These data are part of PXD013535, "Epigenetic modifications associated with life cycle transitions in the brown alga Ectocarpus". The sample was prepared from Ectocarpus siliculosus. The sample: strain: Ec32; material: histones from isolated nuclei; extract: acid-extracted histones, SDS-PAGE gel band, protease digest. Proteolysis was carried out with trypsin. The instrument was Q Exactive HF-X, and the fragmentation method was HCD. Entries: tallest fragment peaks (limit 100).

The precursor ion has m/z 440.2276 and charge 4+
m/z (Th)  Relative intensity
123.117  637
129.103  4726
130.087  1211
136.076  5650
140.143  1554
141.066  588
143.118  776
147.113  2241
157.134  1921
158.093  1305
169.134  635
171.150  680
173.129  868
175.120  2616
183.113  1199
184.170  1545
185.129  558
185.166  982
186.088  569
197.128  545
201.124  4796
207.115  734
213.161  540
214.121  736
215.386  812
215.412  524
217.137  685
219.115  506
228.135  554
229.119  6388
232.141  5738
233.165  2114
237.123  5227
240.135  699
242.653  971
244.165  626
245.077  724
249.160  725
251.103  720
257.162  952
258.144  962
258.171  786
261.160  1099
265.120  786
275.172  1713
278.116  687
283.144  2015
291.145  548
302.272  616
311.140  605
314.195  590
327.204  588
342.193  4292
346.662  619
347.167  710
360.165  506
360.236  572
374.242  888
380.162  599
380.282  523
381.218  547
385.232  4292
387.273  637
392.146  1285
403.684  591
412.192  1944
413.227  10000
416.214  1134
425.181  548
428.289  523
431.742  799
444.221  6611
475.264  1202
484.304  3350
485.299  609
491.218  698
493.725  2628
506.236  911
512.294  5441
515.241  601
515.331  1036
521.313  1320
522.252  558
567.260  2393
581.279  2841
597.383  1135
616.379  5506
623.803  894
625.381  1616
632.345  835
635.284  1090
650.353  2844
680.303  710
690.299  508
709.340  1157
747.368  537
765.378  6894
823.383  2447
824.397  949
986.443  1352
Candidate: RGQAVLFYNQHPDGR (confident, 99%)
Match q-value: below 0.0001
Source protein: Fe2OG dioxygenase domain-containing protein (Esi_0148_0058, D8LFE8)
Residues: 402-416
Protein's organism: Ectocarpus siliculosus
Neutral mass: 1756.881 Da
Stretches of unproven order: R1-Q3
Assignments:
136.076  Imm-Y
158.093  y(1)-NH3
175.120  y(1)
207.115  b(4)++
232.141  y(2)
291.145  y(5)++
314.195  a(3)
342.193  b(3)
346.662  y(6)-NH3++
347.167  y(3)
385.232  a(4)
403.684  y(7)-NH3++
412.192  y(7)++
413.227  b(4)
425.181  internal FYN
444.221  y(4)
493.725  y(8)++
512.294  b(5)
567.260  y(9)++
581.279  y(5)
597.383  a(6)
623.803  y(10)++
625.381  b(6)
709.340  y(6)
823.383  y(7)
986.443  y(8)
Probably co-isolated: IDEFVQK, charge 2, m/z 439.74; its peaks: y(1) 147.113, b(2) 229.119, y(2) 275.172, y(3) 374.242, y(4) 521.313, y(5) 650.353, y(6) 765.378